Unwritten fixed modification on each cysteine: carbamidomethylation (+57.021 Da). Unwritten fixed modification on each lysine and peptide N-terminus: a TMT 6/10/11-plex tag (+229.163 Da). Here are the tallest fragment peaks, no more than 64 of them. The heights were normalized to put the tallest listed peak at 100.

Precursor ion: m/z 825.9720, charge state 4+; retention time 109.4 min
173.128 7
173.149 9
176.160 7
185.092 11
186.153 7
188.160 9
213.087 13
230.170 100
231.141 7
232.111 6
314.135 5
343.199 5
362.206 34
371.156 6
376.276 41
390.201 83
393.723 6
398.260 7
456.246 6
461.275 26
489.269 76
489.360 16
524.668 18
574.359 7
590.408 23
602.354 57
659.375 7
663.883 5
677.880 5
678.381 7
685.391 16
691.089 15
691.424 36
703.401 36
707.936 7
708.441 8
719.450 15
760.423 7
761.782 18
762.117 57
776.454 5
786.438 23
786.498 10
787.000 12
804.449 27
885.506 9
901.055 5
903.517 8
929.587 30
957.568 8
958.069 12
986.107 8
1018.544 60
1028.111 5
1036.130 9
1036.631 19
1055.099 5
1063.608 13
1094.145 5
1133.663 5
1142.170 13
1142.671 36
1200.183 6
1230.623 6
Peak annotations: 230.17 whole tag, 390.20 b1, 489.27 b2, 1018.54 b7, 602.35 b3, 376.28 y1, 703.40 b4, 691.42 y14+++ M+1, 362.21 a1, 929.59 y6, 804.45 b5, 461.28 a2, 786.44 b5-H2O, 590.41 y3, 1036.63 y14++ M+1, 524.67 y9+++, 761.78 y16+++, 685.39 b4-H2O, 489.36 y2, 691.09 y14+++, 719.45 y4, 213.09 internal DP, 1142.17 y16++, 787.00 y9++ M+1, 185.09 internal DP-CO, 786.50 y9++, 1036.13 y14++, 885.51 b6-H2O, 708.44 y8++, 903.52 b6, 574.36 a3, 1230.62 b9, 371.16 internal PDTG, 1133.66 y16-NH3++, 776.45 a5, 314.14 internal PDT
Possible sequences: {"CVLTTVDPDTGIIDRKEPLETLK": "high"}
PTMs: only the fixed ones
Mass error: -0.9 ppm
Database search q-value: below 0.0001
Protein: Mitochondrial amidoxime reducing component 2 (Mtarc2, Q922Q1)
Residues whose order the peaks leave open: P8-D9, T10-D14, K16-E17, P18-L19

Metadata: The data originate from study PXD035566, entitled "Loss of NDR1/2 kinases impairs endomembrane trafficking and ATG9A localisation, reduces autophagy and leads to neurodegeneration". Sampled organism(s): Mus musculus. Recorded for this sample: strain: C57BL/6J background; material: hippocampus; time: postnatal day 20; extract: total proteome (phospho-enrichment flow-through), high-pH reversed-phase fraction; tmt mix: 5 control and 5 Ndr1/2 double knockout hippocampi; fraction: high-pH fraction 4. Digestion protease: trypsin. The instrument in this experiment was Orbitrap Eclipse; ions were fragmented by HCD.